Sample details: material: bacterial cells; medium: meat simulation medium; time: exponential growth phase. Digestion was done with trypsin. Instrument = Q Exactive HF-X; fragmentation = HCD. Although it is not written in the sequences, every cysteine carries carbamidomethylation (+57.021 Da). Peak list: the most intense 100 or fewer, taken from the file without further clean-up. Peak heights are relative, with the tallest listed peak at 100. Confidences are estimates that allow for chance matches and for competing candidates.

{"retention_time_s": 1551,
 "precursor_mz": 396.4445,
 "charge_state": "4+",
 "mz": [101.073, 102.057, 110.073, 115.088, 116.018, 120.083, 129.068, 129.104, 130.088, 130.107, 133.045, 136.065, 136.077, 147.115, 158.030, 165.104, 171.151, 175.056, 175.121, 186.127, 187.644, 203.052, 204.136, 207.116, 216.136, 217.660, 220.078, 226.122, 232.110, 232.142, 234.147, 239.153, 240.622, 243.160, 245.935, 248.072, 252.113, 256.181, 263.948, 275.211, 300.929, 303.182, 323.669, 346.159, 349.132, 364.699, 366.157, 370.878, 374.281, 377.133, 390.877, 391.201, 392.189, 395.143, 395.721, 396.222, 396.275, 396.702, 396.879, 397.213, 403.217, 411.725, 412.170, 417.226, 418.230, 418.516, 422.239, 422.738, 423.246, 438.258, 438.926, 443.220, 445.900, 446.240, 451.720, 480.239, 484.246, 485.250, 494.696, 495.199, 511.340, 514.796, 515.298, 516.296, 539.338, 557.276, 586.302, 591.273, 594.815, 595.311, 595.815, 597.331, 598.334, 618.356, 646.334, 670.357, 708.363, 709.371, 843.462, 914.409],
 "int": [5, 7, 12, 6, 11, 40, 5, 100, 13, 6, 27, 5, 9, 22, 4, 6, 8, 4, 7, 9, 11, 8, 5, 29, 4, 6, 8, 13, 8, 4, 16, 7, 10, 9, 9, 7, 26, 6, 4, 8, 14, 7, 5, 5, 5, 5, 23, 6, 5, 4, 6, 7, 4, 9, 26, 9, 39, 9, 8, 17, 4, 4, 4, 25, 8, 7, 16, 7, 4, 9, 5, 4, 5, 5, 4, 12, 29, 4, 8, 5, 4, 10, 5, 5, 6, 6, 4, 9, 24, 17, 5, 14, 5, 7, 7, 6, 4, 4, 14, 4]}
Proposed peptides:
  CSFCGKPQDEVKK: 0.99
Mods: only the fixed ones
Calculated mass: 1581.7279 Da
Error: +13.2 ppm
Explained intensity: 39%
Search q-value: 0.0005
Source protein: ATP-dependent Clp protease ATP-binding subunit ClpX (clpX, A0A1D2K6L5)
Location: 12-24
Species: Brochothrix thermosphacta
What each peak is:
- y1, 147.115
- y2, 275.211
- y3, 374.281
- y3++, 187.644
- y5, 618.356
- y7, 843.462
- y7++, 422.239
- y9++, 514.796
- y10++, 594.815
- y11+++, 445.900
- b2, 248.072
- y1-H2O, 129.104
- y1-NH3, 130.088
- y4-H2O++, 243.160
- y6-H2O++, 364.699
- y10-NH3++, 586.302
- b3-H2O, 377.133
- a1, 133.045
- a2, 220.078
- p-NH3++++, 392.189
- int CGK, 346.159
- int SFC, 395.143
- immonium Q, 101.073
- immonium E, 102.057
- immonium F, 120.083
- y1-H2O M+1, 130.107
- y7++ M+1, 422.738
- y9++ M+1, 515.298
- y10++ M+1, 595.311
- y10++ M+2, 595.815